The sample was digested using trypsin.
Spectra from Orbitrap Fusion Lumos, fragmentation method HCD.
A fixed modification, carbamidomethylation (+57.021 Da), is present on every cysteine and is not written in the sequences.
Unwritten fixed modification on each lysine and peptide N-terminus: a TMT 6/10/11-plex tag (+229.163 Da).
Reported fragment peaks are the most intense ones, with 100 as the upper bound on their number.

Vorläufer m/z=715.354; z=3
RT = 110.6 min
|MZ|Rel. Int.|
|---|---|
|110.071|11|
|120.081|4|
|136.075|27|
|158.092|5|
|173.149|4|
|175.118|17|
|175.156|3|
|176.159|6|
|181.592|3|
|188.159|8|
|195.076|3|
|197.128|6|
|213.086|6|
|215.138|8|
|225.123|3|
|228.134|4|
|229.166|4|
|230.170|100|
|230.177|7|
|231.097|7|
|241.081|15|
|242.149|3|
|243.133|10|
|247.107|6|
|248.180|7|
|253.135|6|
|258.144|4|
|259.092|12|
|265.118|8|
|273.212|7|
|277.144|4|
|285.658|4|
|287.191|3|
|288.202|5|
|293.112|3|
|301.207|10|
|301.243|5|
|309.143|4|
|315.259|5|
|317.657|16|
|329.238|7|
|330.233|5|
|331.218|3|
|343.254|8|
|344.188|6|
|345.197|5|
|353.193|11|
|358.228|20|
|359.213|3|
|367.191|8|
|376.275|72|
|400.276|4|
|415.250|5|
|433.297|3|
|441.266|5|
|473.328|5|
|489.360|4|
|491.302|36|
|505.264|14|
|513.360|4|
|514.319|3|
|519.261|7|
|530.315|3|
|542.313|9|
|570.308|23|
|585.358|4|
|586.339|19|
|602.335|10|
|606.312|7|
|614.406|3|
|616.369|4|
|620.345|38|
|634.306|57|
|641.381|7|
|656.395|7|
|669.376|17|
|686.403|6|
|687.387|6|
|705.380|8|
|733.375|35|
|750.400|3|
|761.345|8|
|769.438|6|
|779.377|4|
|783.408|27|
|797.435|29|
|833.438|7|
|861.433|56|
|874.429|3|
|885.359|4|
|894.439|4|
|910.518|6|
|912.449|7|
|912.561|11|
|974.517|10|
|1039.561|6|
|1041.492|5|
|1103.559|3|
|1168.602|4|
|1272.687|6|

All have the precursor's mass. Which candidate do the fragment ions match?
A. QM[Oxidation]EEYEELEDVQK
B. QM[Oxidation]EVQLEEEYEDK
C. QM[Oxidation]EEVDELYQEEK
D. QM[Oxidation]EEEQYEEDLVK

Option B.

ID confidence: confident, 99%
Fragment annotation: 136.075: imm(Y); 230.170: whole tag; 330.233: a1; 358.228: b1; 376.275: y1; 441.266: b2-CH4SO; 491.302: y2; 505.264: b2; 570.308: b3-CH4SO; 602.335: y3-H2O; 606.312: a3; 620.345: y3; 634.306: b3; 669.376: b4-CH4SO; 705.380: a4; 733.375: b4; 783.408: y4; 797.435: b5-CH4SO; 833.438: a5; 861.433: b5; 894.439: y5-H2O; 910.518: b6-CH4SO; 912.449: y5; 974.517: b6; 1039.561: b7-CH4SO; 1041.492: y6; 1103.559: b7; 1168.602: b8-CH4SO